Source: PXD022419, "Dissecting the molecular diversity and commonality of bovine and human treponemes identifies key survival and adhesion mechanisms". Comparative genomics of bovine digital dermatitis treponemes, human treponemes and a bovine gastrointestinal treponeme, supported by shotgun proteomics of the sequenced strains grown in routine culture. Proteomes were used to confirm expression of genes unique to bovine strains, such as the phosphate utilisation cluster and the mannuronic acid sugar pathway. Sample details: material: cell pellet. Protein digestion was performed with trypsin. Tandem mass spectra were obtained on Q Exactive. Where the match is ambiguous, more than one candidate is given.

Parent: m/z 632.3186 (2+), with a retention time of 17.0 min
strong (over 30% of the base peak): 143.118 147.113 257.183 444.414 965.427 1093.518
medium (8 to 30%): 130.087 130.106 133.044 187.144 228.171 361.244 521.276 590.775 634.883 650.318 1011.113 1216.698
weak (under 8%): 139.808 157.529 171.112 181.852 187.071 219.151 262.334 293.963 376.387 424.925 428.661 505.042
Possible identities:
- AVKGEEEC(cam)TIK | 99%
Modified residues: carbamidomethylation on C8; Elemental formula: C52H90N14O20S; Theoretical neutral mass: 1262.6177 Da; Share of listed intensity explained: 67%; Cleavages seen: 6 of 10; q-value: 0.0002; Observed mass: 1262.623 Da; Order taken from the database: A1-V2, G4-E6, T9-I10
Peak labels: y1-NH3 (130.087), immonium C(cam) (133.044), a2 (143.118), y1 (147.113), b2 (171.112), int. GE (187.071), int. VK (228.171), y3 (361.244), y4 (521.276), y5 (650.318), y8 (965.427), y9 (1093.518)